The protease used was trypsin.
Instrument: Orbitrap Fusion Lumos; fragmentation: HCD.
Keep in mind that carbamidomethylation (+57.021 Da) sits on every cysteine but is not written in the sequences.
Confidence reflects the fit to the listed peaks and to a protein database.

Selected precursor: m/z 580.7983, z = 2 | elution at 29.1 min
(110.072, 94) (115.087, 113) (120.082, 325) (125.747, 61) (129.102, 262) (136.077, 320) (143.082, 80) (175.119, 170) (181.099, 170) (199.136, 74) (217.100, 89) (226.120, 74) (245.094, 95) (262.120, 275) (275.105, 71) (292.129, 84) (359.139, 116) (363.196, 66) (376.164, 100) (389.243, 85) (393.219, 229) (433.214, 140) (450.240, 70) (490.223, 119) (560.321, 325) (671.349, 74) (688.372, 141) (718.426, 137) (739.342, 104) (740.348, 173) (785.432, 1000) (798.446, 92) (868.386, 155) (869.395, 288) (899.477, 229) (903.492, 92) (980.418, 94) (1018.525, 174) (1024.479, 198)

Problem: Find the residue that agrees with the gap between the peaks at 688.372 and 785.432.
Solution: Difference 97.060, in line with proline (P) (residue mass 97.053).

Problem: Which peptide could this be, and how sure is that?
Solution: FNNPQGSQIR
Probability: 99%
Other possibilities: none

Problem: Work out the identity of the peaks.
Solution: 785.43 [y7]; 120.08 [immonium F]; 560.32 [y5]; 262.12 [b2]; 393.22 [y7^2]; 899.48 [y8]; 175.12 [y1]; 688.37 [y6]; 359.14 [b3-17]; 376.16 [b3]; 245.09 [b2-17]; 226.12 [int. PQ]; 671.35 [y6-17]; 450.24 [y8^2]

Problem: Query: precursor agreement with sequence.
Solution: Theoretical m/z 580.7940; mass error +7.4 ppm.

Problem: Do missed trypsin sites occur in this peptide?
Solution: Missed sites: 0.

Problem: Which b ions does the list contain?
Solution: b2 and b3.